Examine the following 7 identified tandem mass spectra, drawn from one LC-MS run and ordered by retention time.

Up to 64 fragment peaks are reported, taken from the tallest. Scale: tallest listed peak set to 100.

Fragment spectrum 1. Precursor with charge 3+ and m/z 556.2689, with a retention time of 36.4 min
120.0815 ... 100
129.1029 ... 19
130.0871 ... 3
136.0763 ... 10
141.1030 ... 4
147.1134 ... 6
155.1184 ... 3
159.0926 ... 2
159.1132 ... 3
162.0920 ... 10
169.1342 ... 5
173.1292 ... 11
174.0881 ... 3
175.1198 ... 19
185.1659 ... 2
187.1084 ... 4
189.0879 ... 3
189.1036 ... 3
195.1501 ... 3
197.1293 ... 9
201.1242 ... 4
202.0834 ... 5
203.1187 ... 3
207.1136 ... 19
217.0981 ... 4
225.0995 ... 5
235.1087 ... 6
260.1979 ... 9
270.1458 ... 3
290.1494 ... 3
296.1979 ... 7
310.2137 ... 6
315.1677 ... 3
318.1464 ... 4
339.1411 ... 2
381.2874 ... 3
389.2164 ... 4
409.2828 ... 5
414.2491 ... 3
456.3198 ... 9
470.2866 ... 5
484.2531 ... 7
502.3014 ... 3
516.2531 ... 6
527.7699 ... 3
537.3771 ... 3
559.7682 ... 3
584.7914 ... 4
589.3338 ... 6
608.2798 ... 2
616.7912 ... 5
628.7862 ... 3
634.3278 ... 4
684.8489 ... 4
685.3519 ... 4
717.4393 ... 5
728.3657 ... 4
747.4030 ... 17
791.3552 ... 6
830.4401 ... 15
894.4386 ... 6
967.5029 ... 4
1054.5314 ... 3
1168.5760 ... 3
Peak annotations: y1 (175.12), y2 (290.15), y3 (389.22), y4 (502.30), y5 (589.33), y7 (747.40), y8 (894.44), y9^2+ (516.25), y10^2+ (559.77), y11^2+ (616.79), b2 (235.11), y8-64 (830.44), y9-64 (967.50), y9-64^2+ (484.25), y10-64 (1054.53), y10-64^2+ (527.77), y11-64 (1168.58), y11-64^2+ (584.79), y11-17^2+ (608.28), b2-18 (217.10), b3-18 (318.15), a2 (207.11), internal TV-28 (173.13), internal NS-28 (174.09), internal ST (189.09), internal TV (201.12), internal NS (202.08), internal SH (225.10), internal TVN (315.17), internal NSH (339.14), imm(F) (120.08)
Top hit: FSTVNSHM[+15.9949]GTSLVDR [99%]
Theoretical neutral mass: 1665.7781 Da
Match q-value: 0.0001
Precursor neutral mass: 1665.785 Da

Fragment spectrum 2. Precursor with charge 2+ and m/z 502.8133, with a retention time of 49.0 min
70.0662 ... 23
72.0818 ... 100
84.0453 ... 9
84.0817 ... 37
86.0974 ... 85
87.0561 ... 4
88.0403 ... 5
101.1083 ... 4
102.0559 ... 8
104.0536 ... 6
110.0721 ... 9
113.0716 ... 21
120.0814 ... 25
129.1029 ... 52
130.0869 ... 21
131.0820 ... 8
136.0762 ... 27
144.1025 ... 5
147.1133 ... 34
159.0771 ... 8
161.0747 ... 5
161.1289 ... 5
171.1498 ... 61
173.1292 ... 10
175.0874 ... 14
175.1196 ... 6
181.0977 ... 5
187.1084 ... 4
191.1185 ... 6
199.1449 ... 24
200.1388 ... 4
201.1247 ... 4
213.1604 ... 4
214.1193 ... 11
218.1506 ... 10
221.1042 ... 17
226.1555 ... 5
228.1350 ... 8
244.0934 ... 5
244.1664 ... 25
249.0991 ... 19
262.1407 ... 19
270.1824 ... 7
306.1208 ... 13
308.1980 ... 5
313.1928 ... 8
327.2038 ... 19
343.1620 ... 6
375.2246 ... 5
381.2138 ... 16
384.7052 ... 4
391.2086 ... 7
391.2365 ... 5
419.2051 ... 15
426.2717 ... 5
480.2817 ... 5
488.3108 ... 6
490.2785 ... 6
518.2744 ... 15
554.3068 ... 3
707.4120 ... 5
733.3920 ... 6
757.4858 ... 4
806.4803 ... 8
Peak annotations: y1 (147.11), y2 (218.15), y3 (381.21), y4 (480.28), y6 (707.41), y7 (806.48), b2 (199.14), y1-18 (129.10), y1-17 (130.09), y2-18 (200.14), y2-17 (201.12), a2 (171.15), internal LV (213.16), internal VN (214.12), internal NL (228.14), internal VNL (327.20), internal VVNL (426.27), imm(V) (72.08), imm(K-17) (84.08), imm(L/I) (86.10), imm(N) (87.06), imm(K) (101.11), imm(Y) (136.08)
Top hit: VVVNLVYAK [99%]
Theoretical neutral mass: 1003.6066 Da
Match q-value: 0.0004
Precursor neutral mass: 1003.612 Da

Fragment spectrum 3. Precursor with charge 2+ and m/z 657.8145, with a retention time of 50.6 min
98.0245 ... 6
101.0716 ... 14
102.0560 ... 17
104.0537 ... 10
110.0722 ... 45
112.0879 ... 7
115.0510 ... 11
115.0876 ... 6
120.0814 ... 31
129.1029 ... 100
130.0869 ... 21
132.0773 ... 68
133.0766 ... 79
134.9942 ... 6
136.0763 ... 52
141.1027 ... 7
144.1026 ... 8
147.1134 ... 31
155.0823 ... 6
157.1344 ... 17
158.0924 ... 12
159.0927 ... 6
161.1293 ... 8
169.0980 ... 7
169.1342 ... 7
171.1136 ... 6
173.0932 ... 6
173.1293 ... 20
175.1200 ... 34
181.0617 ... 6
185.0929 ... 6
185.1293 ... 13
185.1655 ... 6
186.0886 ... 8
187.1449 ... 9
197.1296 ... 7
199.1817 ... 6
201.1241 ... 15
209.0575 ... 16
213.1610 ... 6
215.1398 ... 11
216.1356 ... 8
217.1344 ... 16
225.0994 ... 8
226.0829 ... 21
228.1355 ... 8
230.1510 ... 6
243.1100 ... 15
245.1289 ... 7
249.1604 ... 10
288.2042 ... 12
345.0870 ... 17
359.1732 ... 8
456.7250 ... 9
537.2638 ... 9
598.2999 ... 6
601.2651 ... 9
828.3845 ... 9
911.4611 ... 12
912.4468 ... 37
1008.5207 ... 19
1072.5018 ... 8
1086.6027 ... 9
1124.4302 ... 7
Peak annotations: y1 (147.11), y7 (828.38), y9 (1072.50), b2 (243.11), b5 (601.27), y1-17 (130.09), y5-64 (537.26), b2-18 (225.10), b2-17 (226.08), imm(M) (104.05), imm(F) (120.08), imm(Y) (136.08)
Top hit: NQPFNLGM[+15.9949]SYK [90%]
Theoretical neutral mass: 1313.6074 Da
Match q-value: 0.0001
Precursor neutral mass: 1313.614 Da

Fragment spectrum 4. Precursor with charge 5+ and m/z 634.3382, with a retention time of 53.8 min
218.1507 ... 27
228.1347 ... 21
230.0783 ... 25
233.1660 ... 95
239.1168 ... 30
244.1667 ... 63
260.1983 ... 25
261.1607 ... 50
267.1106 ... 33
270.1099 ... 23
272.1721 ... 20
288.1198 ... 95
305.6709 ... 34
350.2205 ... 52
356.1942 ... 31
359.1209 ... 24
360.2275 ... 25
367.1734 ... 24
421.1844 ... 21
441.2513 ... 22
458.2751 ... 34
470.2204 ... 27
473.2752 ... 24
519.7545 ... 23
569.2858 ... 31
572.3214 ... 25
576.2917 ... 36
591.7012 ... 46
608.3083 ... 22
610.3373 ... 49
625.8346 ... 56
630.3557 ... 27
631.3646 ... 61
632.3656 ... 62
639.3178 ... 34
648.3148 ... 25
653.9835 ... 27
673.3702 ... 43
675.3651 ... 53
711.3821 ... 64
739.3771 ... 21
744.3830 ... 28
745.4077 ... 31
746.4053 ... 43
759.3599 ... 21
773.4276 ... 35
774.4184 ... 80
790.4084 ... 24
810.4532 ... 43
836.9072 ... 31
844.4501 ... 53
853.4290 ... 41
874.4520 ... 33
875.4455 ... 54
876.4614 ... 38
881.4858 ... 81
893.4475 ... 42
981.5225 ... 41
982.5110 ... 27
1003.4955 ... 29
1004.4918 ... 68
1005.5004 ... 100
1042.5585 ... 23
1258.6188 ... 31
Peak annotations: y2 (244.17), y4 (473.28), y5 (610.34), y5^2+ (305.67), y6 (711.38), y6^2+ (356.19), y7 (810.45), y8 (881.49), y8^2+ (441.25), b3 (350.22), b10^2+ (576.29), b11^2+ (625.83), b12^2+ (675.37), y4-18^2+ (228.13), internal PDG (270.11), internal THQ (367.17)
Top hit: VIHESSNLRDVVYTPDGKYIAVTHQTPK [90%]
Theoretical neutral mass: 3166.6411 Da
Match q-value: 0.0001
Precursor neutral mass: 3166.655 Da

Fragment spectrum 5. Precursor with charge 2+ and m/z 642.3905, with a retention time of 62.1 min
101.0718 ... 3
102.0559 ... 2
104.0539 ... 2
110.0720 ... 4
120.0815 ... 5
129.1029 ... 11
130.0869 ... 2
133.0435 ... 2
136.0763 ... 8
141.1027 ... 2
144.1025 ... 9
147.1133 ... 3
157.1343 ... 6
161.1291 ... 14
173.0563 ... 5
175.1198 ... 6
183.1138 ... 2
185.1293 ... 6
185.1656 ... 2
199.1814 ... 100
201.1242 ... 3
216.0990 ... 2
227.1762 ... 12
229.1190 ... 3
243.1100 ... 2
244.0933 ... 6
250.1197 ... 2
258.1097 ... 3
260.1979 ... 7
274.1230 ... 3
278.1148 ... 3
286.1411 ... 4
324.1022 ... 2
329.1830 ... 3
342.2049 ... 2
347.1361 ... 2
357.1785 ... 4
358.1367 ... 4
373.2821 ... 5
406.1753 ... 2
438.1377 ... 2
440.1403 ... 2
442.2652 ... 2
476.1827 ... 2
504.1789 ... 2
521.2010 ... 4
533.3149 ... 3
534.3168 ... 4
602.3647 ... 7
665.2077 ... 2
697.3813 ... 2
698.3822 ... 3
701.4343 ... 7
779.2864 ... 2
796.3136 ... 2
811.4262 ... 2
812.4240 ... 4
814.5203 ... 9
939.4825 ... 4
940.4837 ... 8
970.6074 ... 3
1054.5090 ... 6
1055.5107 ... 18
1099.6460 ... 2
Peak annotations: y1 (175.12), y6 (602.36), y7 (701.43), y8 (814.52), y10 (970.61), y11 (1099.65), b2 (185.13), a2 (157.13), imm(E) (102.06)
Top hit: IAEGVIVGSAIVR [90%]
Theoretical neutral mass: 1282.7609 Da
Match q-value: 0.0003
Precursor neutral mass: 1282.766 Da

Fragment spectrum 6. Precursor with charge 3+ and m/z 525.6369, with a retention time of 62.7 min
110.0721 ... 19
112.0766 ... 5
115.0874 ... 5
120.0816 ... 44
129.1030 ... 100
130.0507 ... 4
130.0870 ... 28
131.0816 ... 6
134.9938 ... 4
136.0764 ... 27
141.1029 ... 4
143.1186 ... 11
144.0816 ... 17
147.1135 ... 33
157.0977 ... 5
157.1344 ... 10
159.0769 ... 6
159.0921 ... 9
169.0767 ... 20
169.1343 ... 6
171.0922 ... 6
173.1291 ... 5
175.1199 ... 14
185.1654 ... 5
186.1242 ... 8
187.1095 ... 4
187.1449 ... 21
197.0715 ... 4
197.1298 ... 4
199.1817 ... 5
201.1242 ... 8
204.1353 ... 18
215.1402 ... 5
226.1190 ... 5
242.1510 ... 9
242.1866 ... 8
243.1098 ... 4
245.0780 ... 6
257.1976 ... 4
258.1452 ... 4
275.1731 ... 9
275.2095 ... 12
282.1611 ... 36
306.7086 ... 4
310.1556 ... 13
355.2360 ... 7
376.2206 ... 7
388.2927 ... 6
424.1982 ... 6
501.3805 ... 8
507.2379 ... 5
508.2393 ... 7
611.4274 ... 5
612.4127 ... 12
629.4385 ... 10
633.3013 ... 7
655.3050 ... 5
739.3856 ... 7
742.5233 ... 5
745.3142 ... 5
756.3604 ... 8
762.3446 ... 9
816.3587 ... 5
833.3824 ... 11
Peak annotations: y1 (147.11), y2 (275.21), y3 (388.29), y4 (501.38), y5 (629.44), y6 (742.52), b5 (633.30), b6 (762.34), b7 (833.38), y1-18 (129.10), y1-17 (130.09), y2-18 (257.20), y5-17 (612.41), y5-17^2+ (306.71), b2-17 (226.12), b6-17 (745.31), b7-17 (816.36), internal IQL (355.24), imm(F) (120.08)
Top hit: KNQFDEAIQLLKK [99%]
Theoretical neutral mass: 1573.8828 Da
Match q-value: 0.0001
Precursor neutral mass: 1573.889 Da

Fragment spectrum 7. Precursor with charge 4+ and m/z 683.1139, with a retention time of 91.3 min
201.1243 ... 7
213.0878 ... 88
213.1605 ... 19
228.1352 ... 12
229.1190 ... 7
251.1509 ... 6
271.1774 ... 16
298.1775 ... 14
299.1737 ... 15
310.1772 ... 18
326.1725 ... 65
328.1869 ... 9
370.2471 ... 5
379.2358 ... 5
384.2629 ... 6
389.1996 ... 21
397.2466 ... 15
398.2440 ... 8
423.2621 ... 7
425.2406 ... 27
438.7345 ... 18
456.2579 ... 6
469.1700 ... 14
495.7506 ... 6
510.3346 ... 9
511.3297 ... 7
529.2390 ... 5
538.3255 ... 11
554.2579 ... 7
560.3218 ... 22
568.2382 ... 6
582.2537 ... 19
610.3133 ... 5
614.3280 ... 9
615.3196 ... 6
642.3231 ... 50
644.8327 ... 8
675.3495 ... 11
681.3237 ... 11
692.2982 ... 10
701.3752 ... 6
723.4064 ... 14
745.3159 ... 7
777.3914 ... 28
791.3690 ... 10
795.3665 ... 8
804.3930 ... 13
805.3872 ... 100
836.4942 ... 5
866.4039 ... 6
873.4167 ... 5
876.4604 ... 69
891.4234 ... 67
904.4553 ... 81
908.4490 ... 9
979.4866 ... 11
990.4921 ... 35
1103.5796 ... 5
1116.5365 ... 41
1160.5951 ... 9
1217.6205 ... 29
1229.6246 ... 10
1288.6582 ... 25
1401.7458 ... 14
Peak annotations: y2 (310.18), y3 (423.26), y4 (560.32), y5 (675.35), y6 (804.39), y7 (891.42), y8 (990.49), y8^2+ (495.75), y9 (1103.58), y10 (1160.60), y11 (1217.62), y12 (1288.66), y12^2+ (644.83), y13 (1401.75), y13^2+ (701.38), b4 (456.26), b6 (642.32), b7 (805.39), b8 (904.46), b10 (1116.54), b11 (1229.62), b11^2+ (615.32), y7-18 (873.42), a6 (614.33), a7 (777.39), a8 (876.46), internal DI-28 (201.12), internal PD (213.09), internal IV (213.16), internal GGL (228.14), internal DI (229.12), internal HI (251.15), internal LAGG (299.17), internal PDI (326.17), internal DIV (328.19), internal VPDI (425.24), internal SEDH (469.17), internal DHIY (529.24), internal PDIVL (538.33)
Top hit: LADRGEYVPDIVLAGGLVSEDHIYK [99%]
Theoretical neutral mass: 2728.4072 Da
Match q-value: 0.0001
Precursor neutral mass: 2728.426 Da

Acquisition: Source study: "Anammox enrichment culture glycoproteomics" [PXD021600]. Species in the dataset: Candidatus Kuenenia stuttgartensis and Candidatus Brocadia sapporoensis. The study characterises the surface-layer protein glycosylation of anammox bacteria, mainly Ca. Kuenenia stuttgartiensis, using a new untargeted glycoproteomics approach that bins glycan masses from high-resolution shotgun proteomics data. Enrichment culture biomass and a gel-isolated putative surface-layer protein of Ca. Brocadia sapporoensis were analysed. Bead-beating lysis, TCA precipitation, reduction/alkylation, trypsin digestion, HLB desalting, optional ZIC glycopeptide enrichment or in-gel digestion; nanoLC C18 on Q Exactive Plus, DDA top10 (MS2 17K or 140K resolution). Experimental condition: material: enrichment culture biomass. For digestion, trypsin was used. Fragmentation by HCD.